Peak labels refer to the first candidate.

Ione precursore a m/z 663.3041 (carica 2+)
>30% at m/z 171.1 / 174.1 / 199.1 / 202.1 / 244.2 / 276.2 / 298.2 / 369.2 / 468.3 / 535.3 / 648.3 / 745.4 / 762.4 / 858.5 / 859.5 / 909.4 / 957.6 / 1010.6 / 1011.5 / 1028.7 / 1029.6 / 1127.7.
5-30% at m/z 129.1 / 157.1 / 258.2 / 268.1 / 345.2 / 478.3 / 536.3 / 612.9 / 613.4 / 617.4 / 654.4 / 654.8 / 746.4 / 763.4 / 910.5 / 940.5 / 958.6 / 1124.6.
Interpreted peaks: 535.3 (y5+) | 762.4 (y7+) | 909.4 (y8+) | 202.1 (b2+) | 1010.6 (y9+) | 298.2 (b3-H2O+) | 1011.5 (y9+ isotope) | 174.1 (a2+) | 276.2 (y2+) | 648.3 (y6+) | 129.1 (y1-H2O+) | 763.4 (y7+ isotope) | 1124.6 (y10+) | 654.4 (parent-H2O++) | 258.2 (y2-H2O+) | 910.5 (y8+ isotope) | 478.3 (y4+)
Suggested sequence: NSNTFNIGSDEK (99%)
Modified residues: none
Calculated mass: 1324.5895 Da
Matched intensity: 44%
Species: Nitrosopumilus maritimus

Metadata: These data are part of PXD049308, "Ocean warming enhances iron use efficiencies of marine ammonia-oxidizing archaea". Biological source: Nitrosopumilus maritimus SCM1. Recorded for this sample: strain: SCM1; material: whole cells; medium: trace metal clean medium with 1 mM ammonia. The protease used was trypsin. The peptides were measured on Orbitrap Fusion. Fragment tolerance: 0.5 m/z.